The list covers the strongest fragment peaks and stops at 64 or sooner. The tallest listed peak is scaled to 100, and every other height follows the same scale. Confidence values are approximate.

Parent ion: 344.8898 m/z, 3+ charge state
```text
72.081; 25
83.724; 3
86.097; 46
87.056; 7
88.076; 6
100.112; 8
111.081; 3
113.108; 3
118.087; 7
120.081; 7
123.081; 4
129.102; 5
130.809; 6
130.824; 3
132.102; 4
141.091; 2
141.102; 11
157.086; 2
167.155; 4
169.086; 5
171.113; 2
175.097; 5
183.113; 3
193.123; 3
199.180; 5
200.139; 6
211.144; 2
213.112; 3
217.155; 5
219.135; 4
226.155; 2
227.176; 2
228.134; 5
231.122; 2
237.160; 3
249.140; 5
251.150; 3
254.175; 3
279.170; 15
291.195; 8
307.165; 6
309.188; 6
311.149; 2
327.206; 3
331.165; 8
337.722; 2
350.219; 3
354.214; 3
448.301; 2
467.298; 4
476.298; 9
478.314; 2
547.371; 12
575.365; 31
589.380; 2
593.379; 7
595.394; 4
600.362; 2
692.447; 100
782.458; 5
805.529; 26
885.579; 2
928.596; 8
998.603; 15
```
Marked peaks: 72.081 (V immonium), 86.097 (L/I immonium), 87.056 (a1), 118.087 (y1), 199.180 (internal LL-CO), 200.139 (a2), 211.144 (internal LP), 217.155 (y2), 226.155 (internal PK), 227.176 (internal LL), 228.134 (b2), 251.150 (internal LH), 350.219 (internal LHV), 354.214 (y3), 467.298 (y4), 476.298 (internal PKLH), 478.314 (internal KLHV), 575.365 (internal PKLHV), 595.394 (y5), 692.447 (y6), 805.529 (y7)
Possible peptides:
#1 NLLPKLHVV | near certain
Modified residues: none
Elemental formula: C49H85N13O11
Monoisotopic mass: 1031.6492 Da
Mass error: -1.5 ppm
Source protein: Chloride intracellular channel protein 5 (CLIC5, Q9NZA1)
Protein positions: 346-354
Precursor neutral mass: 1031.648 Da
Stretches of unproven order: N1-L2

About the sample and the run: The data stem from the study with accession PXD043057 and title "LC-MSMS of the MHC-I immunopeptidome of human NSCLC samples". Sample: Homo sapiens. Experimental condition: material: lung tumor tissue; clinical group: non-small cell lung carcinoma; extract: MHC class I immunoprecipitation (W6/32), eluted peptides. The peptides under study were measured in the absence of a protease digestion step. MS used: orbitrap.